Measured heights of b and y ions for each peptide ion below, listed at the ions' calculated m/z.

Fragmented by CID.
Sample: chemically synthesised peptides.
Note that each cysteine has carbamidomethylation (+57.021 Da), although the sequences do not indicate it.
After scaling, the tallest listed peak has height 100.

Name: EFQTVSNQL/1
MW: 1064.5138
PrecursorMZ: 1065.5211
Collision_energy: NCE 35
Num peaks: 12
374.2034 2 y3+
405.1768 6 b3+
461.2354 9 y4+
506.2245 5 b4+
560.3038 16 y5+
605.2930 49 b5+
661.3515 20 y6+
692.3250 11 b6+
789.4101 24 y7+
806.3679 17 b7+
934.4265 100 b8+
936.4785 1 y8+

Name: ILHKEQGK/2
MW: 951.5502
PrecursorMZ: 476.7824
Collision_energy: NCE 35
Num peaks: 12
204.1343 4 y2+
227.1754 8 b2+
231.1214 4 y4++
363.6983 100 y6++
364.2343 61 b3+
420.2403 11 y7++
461.2354 82 y4+
492.3293 10 b4+
589.3304 34 y5+
726.3893 45 y6+
806.4519 4 b7+
839.4734 6 y7+

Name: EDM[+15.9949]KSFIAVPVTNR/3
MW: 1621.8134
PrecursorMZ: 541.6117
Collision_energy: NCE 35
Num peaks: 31
175.1190 1 y1+
245.0768 1 b2+
245.1426 1 y4++
260.6072 1 b4++
289.1619 1 y2+
293.6690 31 y5++
304.1232 1 b5++
343.2032 3 y6++
378.7218 1 y7++
390.2096 5 y3+
392.1122 1 b3+
434.1995 3 b7++
435.2638 1 y8++
469.7180 7 b8++
489.2780 3 y4+
519.2523 100 b9++
552.3140 1 y10++
567.7786 2 b10++
586.3307 68 y5+
616.3615 2 y11++
617.3128 1 b11++
667.8367 2 b12++
685.3992 3 y6+
724.8582 1 b13++
747.3927 1 y13++
754.3076 1 b6+
756.4363 2 y7+
867.3917 1 b7+
938.4288 4 b8+
1016.5887 1 y9+
1037.4972 9 b9+

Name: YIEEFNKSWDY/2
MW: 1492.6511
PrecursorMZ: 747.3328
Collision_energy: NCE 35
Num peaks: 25
277.1547 14 b2+
297.1081 26 y2+
406.1973 8 b3+
480.2165 1 y7++
483.1874 8 y3+
506.2427 1 b8++
535.2399 12 b4+
544.7378 1 y8++
570.2195 7 y4+
599.2824 5 b9++
609.2591 3 y9++
656.7958 100 b10++
665.8011 2 y10++
682.3083 10 b5+
698.3144 9 y5+
796.3512 6 b6+
812.3574 18 y6+
924.4462 15 b7+
959.4258 18 y7+
1011.4782 23 b8+
1088.4684 14 y8+
1197.5575 50 b9+
1217.5110 37 y9+
1312.5845 15 b10+
1330.5950 1 y10+

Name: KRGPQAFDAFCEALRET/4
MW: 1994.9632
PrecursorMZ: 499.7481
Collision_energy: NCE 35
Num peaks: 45
189.7836 1 b5+++
203.1082 1 y3++
213.4626 2 b6+++
220.1424 1 b4++
249.1081 3 y2+
259.6503 2 y4++
262.4854 1 b7+++
284.1717 1 b5++
285.2033 1 b2+
295.1689 9 y5++
319.6903 1 b6++
342.2248 2 b3+
359.6901 6 y6++
373.5296 16 b10+++
393.2245 1 b7++
405.2092 27 y3+
426.8731 77 b11+++
439.2776 1 b4+
439.7055 81 y7++
450.7379 3 b8++
486.2565 42 b9++
493.5663 48 b13+++
513.2397 1 y8++
518.2933 60 y4+
548.7582 1 y9++
559.7907 100 b10++
567.3362 1 b5+
583.2947 69 b15+++
589.3304 43 y5+
606.2717 1 y10++
623.2967 1 y16+++
638.3733 1 b6+
639.8060 42 b11++
679.8059 2 y11++
704.3273 89 b12++
715.3245 1 y12++
718.3730 37 y6+
739.8459 38 b13++
785.4417 1 b7+
796.3879 1 b14++
827.8801 1 y14++
856.3909 1 y15++
878.4036 4 y7+
900.4686 1 b8+
971.5057 1 b9+

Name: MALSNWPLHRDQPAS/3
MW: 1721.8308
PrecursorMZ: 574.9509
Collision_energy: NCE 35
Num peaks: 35
177.0870 1 y2+
203.0849 6 b2+
274.1397 1 y3+
316.1689 3 b3+
337.1668 1 y6++
402.1983 1 y4+
403.2010 1 b4+
405.6963 1 y7++
462.2383 1 y8++
510.7647 5 y9++
517.2253 4 y5+
517.2439 4 b5+
525.7631 2 b9++
603.8044 3 y10++
603.8137 3 b10++
660.8258 9 y11++
661.3271 9 b11++
673.3264 1 y6+
703.3232 1 b6+
704.3419 35 y12++
725.3564 5 b12++
760.8839 100 y13++
773.8828 1 b13++
796.4024 52 y14++
800.3760 1 b7+
809.4014 9 b14++
810.3853 2 y7+
913.4600 1 b8+
923.4694 1 y8+
1020.5221 1 y9+
1050.5189 1 b9+
1206.6014 1 y10+
1206.6201 1 b10+
1320.6444 1 y11+
1321.6470 1 b11+

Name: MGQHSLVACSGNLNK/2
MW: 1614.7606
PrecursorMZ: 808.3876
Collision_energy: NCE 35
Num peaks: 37
261.1557 5 y2+
317.1278 2 b3+
374.2398 4 y3+
377.1892 1 b7++
396.6871 1 y7++
432.2056 1 y8++
454.1867 17 b4+
488.2827 4 y4+
492.7231 1 b9++
536.2391 1 b10++
538.2819 1 y10++
541.2188 16 b5+
545.3042 8 y5+
621.7714 4 b12++
632.3362 24 y6+
650.3273 37 y12++
654.3028 29 b6+
678.3134 10 b13++
714.3566 6 y13++
735.3348 32 b14++
742.8674 12 y14++
753.3712 76 b7+
792.3669 38 y7+
824.4083 27 b8+
863.4040 100 y8+
962.4724 69 y9+
984.4390 21 b9+
1071.4711 7 b10+
1075.5564 43 y10+
1128.4924 4 b11+
1162.5885 66 y11+
1242.5354 9 b12+
1299.6473 16 y12+
1355.6195 16 b13+
1427.7059 1 y13+
1469.6624 5 b14+
1484.7274 1 y14+

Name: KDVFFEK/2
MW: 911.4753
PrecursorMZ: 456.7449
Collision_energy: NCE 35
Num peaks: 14
147.1128 7 y1+
244.1292 3 b2+
276.1554 4 y2+
285.6497 1 y4++
335.1840 1 y5++
343.1976 4 b3+
383.6921 1 b6++
423.2238 8 y3+
490.2660 3 b4+
570.2922 16 y4+
637.3344 5 b5+
669.3607 32 y5+
766.3770 17 b6+
784.3876 100 y6+

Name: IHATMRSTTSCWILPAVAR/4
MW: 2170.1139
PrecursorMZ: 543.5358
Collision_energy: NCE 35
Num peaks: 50
173.1159 1 y3++
175.1190 1 y1+
212.1212 1 b4++
237.4637 1 b6+++
246.1561 2 y2+
251.1503 1 b2+
257.1608 28 y5++
266.4744 1 b7+++
300.1570 1 b8+++
313.7029 11 y6++
322.1874 1 b3+
345.2245 4 y3+
370.2449 1 y7++
399.2080 1 b7++
416.1938 6 b11+++
416.2616 6 y4+
423.2350 2 b4+
463.2845 1 y8++
478.2202 26 b12+++
500.2556 4 b9++
513.3143 100 y5+
515.9149 29 b13+++
553.6096 30 b14+++
585.9605 1 b15+++
586.8159 2 y10++
617.3185 2 y16+++
623.7870 11 b11++
626.3984 25 y6+
637.3397 1 y11++
642.6624 3 b17+++
666.3414 3 b18+++
686.6839 1 y18+++
710.3766 1 b6+
716.8267 47 b12++
731.3796 1 y13++
739.4825 5 y7+
773.3687 94 b13++
797.4087 1 b7+
809.4301 1 y14++
829.9107 37 b14++
878.4371 1 b15++
898.4564 1 b8+
913.9556 1 b16++
925.4742 1 y16++
925.5618 1 y8+
999.0084 1 b18++
999.5040 1 b9+
1029.5222 1 y18++
1085.5924 1 y9+
1086.5360 1 b10+

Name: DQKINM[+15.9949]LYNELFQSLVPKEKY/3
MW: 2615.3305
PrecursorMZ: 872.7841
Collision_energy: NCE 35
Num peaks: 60
243.1396 1 b4++
244.0928 1 b2+
284.1605 1 y4++
300.1610 1 b5++
310.1761 3 y2+
332.6869 1 y5++
372.1878 3 b3+
382.2211 1 y6++
430.2207 1 b7++
439.2187 4 y3+
482.2791 1 y8++
485.2718 8 b4+
511.7524 1 b8++
546.3084 2 y9++
567.3137 5 y4+
568.7739 3 b9++
599.3148 3 b5+
619.8426 4 y10++
633.2952 10 b10++
664.3665 100 y5+
676.3846 3 y11++
689.8372 6 b11++
740.9059 3 y12++
746.3502 6 b6+
763.3714 31 b12++
763.4349 31 y6+
797.9274 6 y13++
827.4007 5 b13++
859.4342 4 b7+
870.9167 1 b14++
876.5189 4 y7+
879.4590 4 y14++
927.4587 10 b15++
936.0011 6 y15++
963.5510 26 y8+
976.9930 20 b16++
1009.5188 5 y16++
1022.4976 8 b8+
1025.5193 2 b17++
1066.5403 29 y17++
1089.5668 1 b18++
1091.6095 14 y9+
1123.0823 27 y18++
1136.5405 5 b9+
1154.0881 17 b19++
1187.1298 6 y19++
1218.1356 8 b20++
1238.6780 12 y10+
1265.5830 5 b10+
1351.7620 3 y11+
1378.6671 6 b11+
1480.8046 1 y12+
1525.7356 3 b12+
1594.8475 1 y13+
1653.7941 1 b13+
1740.8262 1 b14+
1757.9109 1 y14+
1853.9102 1 b15+
1870.9949 1 y15+
1952.9786 1 b16+

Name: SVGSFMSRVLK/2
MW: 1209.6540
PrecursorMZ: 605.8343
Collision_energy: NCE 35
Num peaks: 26
187.1077 5 b2+
244.1292 3 b3+
260.1969 8 y2+
331.1612 3 b4+
359.2653 4 y3+
367.2231 1 y6++
426.7053 5 b8++
440.7573 7 y7++
476.2395 3 b9++
478.2296 2 b5+
484.2733 15 y8++
512.7841 100 y9++
515.3664 7 y4+
532.7815 3 b10++
562.3182 9 y10++
602.3984 1 y5+
609.2701 1 b6+
696.3021 1 b7+
733.4389 28 y6+
852.4033 11 b8+
880.5073 24 y7+
951.4717 28 b9+
967.5394 7 y8+
1024.5608 43 y9+
1064.5558 47 b10+
1123.6293 1 y10+

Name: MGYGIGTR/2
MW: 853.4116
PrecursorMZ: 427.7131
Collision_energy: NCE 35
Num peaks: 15
175.1190 2 y1+
189.0692 19 b2+
223.6397 1 y4++
276.1666 5 y2+
333.1881 100 y3+
352.1326 31 b3+
362.1928 1 y7++
409.1540 13 b4+
446.2722 24 y4+
503.2936 70 y5+
522.2381 35 b5+
579.2595 1 b6+
666.3569 47 y6+
680.3073 1 b7+
723.3784 69 y7+

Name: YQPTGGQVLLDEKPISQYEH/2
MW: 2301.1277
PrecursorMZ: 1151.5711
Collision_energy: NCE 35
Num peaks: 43
389.1819 1 b3+
448.1827 3 y3+
490.2296 1 b4+
547.2511 1 b5+
576.2413 1 y4+
604.2725 1 b6+
623.2910 1 y10++
663.2733 10 y5+
715.3698 1 b13++
732.3311 3 b7+
736.3750 1 y12++
776.3574 1 y6+
785.9092 1 y13++
820.4381 1 b15++
831.3995 7 b8+
849.9385 1 y14++
873.4101 40 y7+
878.4492 2 y15++
906.9600 7 y16++
944.4836 7 b9+
957.4838 3 y17++
1001.5051 16 y8+
1006.0102 100 y18++
1009.5151 2 b18++
1057.5676 12 b10+
1070.0394 1 y19++
1074.0364 3 b19++
1130.5476 28 y9+
1172.5946 13 b11+
1245.5746 28 y10+
1301.6372 6 b12+
1358.6587 22 y11+
1429.7322 9 b13+
1471.7427 23 y12+
1526.7849 1 b14+
1570.8112 8 y13+
1639.8690 6 b15+
1698.8698 1 y14+
1726.9010 3 b16+
1755.8912 2 y15+
1812.9126 4 y16+
1854.9596 3 b17+
1913.9603 1 y17+

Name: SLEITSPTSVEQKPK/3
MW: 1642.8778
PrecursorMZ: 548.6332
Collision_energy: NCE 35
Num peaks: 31
201.1234 6 b2+
244.1656 1 y2+
250.6632 1 y4++
315.1845 1 y5++
330.1660 4 b3+
364.7187 1 y6++
372.2605 1 y3+
408.2347 1 y7++
443.2500 2 b4+
458.7585 1 y8++
500.3191 1 y4+
507.2849 2 y9++
601.3248 11 y11++
629.3617 1 y5+
631.3297 1 b6+
657.8668 25 y12++
722.3881 100 y13++
728.3825 1 b7+
728.4301 1 y6+
749.3934 1 b14++
778.9302 1 y14++
815.4622 1 y7+
829.4302 1 b8+
916.4622 1 b9+
916.5098 1 y8+
1013.5626 1 y9+
1015.5306 1 b10+
1100.5946 1 y10+
1144.5732 1 b11+
1201.6423 1 y11+
1272.6318 1 b12+